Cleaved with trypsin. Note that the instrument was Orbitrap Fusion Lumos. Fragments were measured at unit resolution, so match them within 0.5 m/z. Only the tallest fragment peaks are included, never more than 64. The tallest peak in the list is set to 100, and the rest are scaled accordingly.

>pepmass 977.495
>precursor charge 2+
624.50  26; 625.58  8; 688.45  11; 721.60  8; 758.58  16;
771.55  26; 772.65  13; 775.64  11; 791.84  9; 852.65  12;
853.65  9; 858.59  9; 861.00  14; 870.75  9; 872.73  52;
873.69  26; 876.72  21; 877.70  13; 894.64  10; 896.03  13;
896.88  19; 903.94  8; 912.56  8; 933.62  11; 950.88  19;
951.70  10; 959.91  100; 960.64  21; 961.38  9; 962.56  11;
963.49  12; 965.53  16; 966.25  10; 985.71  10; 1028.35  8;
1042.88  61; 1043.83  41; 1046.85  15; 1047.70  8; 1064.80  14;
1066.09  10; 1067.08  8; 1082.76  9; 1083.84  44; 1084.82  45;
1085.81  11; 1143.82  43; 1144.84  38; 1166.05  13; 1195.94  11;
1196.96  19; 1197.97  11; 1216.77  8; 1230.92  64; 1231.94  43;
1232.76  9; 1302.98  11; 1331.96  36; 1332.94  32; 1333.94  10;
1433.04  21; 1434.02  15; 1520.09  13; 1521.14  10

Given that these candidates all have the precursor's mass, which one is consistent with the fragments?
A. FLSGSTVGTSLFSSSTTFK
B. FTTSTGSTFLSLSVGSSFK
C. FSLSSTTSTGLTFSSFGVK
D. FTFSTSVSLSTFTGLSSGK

Candidate C. Matched b and y fragment ions: 3 for A, 4 for B, 13 for C and 2 for D.

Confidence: confident
Fragment matches: [(624.50, "y_6"), (625.58, "y_6 isotope"), (771.55, "y_7"), (772.65, "y_7 isotope"), (872.73, "y_8"), (873.69, "y_8 isotope"), (894.64, "b_9-H2O"), (903.94, "y_18++"), (912.56, "b_9"), (985.71, "y_9"), (1042.88, "y_10"), (1043.83, "y_10 isotope"), (1064.80, "b_11-H2O"), (1082.76, "b_11"), (1143.82, "y_11"), (1144.84, "y_11 isotope"), (1230.92, "y_12"), (1231.94, "y_12 isotope"), (1331.96, "y_13"), (1332.94, "y_13 isotope"), (1433.04, "y_14"), (1434.02, "y_14 isotope"), (1520.09, "y_15"), (1521.14, "y_15 isotope")]